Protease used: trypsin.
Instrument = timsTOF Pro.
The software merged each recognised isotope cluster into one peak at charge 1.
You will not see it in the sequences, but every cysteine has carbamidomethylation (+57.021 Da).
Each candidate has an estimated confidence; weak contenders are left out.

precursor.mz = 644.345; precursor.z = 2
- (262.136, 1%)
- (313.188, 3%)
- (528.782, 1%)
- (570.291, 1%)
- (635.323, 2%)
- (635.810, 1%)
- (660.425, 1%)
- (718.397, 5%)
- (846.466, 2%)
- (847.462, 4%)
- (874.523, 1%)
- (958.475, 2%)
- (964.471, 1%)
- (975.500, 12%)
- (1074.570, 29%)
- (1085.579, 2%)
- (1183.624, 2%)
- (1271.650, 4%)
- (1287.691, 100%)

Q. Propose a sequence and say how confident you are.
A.
1) NVVEQEK(+86.04)IDK [probable, 85%]
2) something unlisted [unlikely, 15%]

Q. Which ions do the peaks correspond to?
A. 262.136: y2; 313.188: b3; 528.782: y8-18^2; 570.291: b5; 718.397: y5; 846.466: y6; 958.475: y7-17; 975.500: y7; 1074.570: y8

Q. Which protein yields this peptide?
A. Alpha-enolase (Eno1, P17182), residues 83 to 92; number of other genes with the same peptide: 1.

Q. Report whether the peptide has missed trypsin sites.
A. There are none.